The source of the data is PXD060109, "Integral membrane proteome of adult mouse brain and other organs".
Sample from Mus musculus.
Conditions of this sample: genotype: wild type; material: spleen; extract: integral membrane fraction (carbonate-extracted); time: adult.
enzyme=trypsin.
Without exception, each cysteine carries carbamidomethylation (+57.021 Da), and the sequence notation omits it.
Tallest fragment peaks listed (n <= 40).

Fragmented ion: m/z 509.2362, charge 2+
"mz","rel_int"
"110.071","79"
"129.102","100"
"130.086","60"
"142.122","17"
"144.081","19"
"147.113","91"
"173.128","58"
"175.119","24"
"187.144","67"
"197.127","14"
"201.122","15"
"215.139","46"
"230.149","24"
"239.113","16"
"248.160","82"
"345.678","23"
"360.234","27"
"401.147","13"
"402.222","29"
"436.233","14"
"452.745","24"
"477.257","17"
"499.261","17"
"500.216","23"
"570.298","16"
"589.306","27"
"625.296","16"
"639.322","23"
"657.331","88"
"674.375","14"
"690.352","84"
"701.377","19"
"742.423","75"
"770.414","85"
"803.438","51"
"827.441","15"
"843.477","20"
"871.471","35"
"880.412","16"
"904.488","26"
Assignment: HTGDISMEK
ID confidence: 90%
PTMs: none
Chemical formula: C41H68N12O16S
Matched intensity: 26%
Bond coverage: 3 of 8
Source protein: Serine/threonine-protein kinase N1 (Pkn1, P70268)
Species: Mus musculus
Observed mass: 1016.458 Da
Residues the ladder does not order: G3-E8
Assigned peaks: immonium H = 110.071; y1-H2O = 129.102; y1-NH3 = 130.086; y1 = 147.113; b2 = 239.113; y5-H2O = 589.306; y8 = 880.412
Likely co-fragmented peptide: NRVEASITK [z=2] - y2 = 248.160; b4 = 499.261; b5 = 570.298; b6 = 657.331; b7 = 770.414